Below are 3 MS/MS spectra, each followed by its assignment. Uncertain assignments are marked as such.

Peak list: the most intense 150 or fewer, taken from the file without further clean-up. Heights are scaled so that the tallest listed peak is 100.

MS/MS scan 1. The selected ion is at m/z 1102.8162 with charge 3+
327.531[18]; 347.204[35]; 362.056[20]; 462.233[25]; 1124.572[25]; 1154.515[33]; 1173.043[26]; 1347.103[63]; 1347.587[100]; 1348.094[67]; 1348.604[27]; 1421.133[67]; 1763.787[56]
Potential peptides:
#1 YSSQFGGGSQYAYFHEEDESSFQ[Deamidated]LVDTAR (confidence 80%)
Explained peaks: y3 = 347.20; y4 = 462.23; y10 = 1124.57; y19++ = 1154.52; y24++ = 1347.59; y24++ iso1 = 1348.09; y24++ iso2 = 1348.60; y25++ = 1421.13; y15 = 1763.79

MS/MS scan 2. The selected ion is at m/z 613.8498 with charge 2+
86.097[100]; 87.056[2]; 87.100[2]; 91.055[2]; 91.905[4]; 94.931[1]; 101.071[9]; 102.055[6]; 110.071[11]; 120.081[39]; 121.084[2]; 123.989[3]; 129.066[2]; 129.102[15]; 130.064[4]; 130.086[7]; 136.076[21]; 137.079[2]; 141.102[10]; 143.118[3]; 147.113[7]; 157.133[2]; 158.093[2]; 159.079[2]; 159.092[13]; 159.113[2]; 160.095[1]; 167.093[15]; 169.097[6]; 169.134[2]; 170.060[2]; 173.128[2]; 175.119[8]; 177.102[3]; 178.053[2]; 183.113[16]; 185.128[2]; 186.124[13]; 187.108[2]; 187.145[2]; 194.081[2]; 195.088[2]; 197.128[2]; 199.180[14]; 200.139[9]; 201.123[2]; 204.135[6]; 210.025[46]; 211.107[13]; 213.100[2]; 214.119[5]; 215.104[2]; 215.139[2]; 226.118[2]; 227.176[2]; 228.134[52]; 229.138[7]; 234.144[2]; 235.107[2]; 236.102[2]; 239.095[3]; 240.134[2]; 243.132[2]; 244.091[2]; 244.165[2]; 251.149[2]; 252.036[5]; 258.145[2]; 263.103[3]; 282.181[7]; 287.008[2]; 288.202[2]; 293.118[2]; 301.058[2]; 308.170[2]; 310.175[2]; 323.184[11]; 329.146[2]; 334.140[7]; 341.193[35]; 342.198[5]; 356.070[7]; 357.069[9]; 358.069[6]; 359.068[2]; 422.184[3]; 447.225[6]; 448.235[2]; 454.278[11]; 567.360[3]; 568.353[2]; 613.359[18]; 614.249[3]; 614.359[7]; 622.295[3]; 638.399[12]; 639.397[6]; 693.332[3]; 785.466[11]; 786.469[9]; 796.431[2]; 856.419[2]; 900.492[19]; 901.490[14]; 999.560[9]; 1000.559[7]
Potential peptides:
#1 LNVDFALIH[Carbamidomethyl]K (confidence 70%)
Explained peaks: immonium L/I = 86.10; immonium N = 87.06; immonium L/I iso1 = 87.10; immonium H = 110.07; immonium F = 120.08; immonium F iso1 = 121.08; y1-H2O = 129.10; y1-NH3 = 130.09; y1 = 147.11; internal AL-CO = 157.13; internal AL = 185.13; internal NV-CO = 186.12; internal VD-CO = 187.11; internal LI-CO = 199.18; a2 = 200.14; b2-NH3 = 211.11; internal NV = 214.12; internal VD = 215.10; internal LI = 227.18; b2 = 228.13; b2 iso1 = 229.14; internal DF-CO = 235.11; internal DF = 263.10; internal IH[Carbamidomethyl] = 308.17; b3-NH3 = 310.18; y2-H2O = 323.18; internal NVD = 329.15; internal DFA = 334.14; y2 = 341.19; y2 iso1 = 342.20; internal DFAL = 447.23; y3 = 454.28; y4 = 567.36; y5 = 638.40; y5 iso1 = 639.40; y6 = 785.47; y6 iso1 = 786.47; y7 = 900.49; y7 iso1 = 901.49; y8 = 999.56; y8 iso1 = 1000.56

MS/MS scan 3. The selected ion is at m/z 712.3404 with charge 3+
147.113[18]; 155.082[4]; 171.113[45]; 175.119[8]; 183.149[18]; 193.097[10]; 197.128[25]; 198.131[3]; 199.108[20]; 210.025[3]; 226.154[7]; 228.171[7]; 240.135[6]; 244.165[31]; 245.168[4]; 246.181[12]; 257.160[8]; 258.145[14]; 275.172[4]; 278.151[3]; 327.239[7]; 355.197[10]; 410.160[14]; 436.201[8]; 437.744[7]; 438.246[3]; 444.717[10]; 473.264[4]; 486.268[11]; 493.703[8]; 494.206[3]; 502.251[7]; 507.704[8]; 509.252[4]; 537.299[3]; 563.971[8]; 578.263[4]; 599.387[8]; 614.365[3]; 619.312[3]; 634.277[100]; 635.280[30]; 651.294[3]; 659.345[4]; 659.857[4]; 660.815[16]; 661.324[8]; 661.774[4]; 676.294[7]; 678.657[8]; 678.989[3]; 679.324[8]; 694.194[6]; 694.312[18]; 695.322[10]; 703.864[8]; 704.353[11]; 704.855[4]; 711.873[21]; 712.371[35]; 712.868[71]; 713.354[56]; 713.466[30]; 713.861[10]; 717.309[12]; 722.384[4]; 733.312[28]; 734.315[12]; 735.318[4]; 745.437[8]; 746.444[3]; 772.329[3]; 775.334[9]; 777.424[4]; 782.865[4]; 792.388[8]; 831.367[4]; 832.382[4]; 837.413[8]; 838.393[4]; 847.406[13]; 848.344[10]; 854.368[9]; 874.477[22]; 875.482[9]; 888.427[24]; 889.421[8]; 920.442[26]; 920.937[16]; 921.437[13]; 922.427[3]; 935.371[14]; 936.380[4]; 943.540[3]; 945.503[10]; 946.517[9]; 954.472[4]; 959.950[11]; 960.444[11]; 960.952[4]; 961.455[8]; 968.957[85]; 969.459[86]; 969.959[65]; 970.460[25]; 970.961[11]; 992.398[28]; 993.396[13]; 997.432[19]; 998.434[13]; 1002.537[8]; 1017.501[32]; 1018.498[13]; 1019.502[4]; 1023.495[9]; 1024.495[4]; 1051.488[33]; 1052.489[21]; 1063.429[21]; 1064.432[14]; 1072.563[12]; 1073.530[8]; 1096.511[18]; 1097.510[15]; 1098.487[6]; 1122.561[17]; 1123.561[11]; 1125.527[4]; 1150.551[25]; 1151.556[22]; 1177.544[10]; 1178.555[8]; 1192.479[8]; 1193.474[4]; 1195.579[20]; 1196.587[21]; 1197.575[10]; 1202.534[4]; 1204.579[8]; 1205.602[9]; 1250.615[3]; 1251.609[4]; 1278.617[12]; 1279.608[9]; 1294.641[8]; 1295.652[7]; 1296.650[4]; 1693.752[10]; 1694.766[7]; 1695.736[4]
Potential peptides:
#1 TPPPRPSPLEAGSDGC[Propionamide]EEPK (confidence 90%)
Explained peaks: y1 = 147.11; a2 = 171.11; b2 = 199.11; y2-H2O = 226.15; y2 = 244.17; y2 iso1 = 245.17; b3-H2O = 278.15; y3-H2O = 355.20; internal PRPS = 438.25; y4 = 502.25; y5 = 676.29; y19+++ = 678.66; y19+++ iso1 = 678.99; y6 = 733.31; y6 iso1 = 734.32; y6 iso2 = 735.32; y7 = 848.34; y17++ = 920.44; y17++ iso1 = 920.94; y17++ iso2 = 921.44; y8 = 935.37; y8 iso1 = 936.38; b9 = 943.54; y18-H2O++ = 959.95; y18-H2O++ iso1 = 960.44; y18-H2O++ iso2 = 960.95; y18-H2O++ iso3 = 961.46; y18++ = 968.96; y18++ iso1 = 969.46; y18++ iso2 = 969.96; y18++ iso3 = 970.46; y9 = 992.40; y9 iso1 = 993.40; y10 = 1063.43; y10 iso1 = 1064.43; b10 = 1072.56; y11 = 1192.48; y11 iso1 = 1193.47

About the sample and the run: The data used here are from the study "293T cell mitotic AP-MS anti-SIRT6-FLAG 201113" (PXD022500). Sample source (organism): Homo sapiens. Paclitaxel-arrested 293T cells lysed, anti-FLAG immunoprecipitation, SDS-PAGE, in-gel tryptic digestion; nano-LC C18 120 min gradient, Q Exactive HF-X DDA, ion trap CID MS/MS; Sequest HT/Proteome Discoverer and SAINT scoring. Sample conditions: strain: HEK293T; material: cells; treatment: paclitaxel (mitotic arrest); time: mitosis; medium: DMEM with 10% fetal bovine serum; extract: anti-FLAG immunoprecipitation, in-gel digest. The proteins underwent trypsin digestion. Fragmentation method: HCD.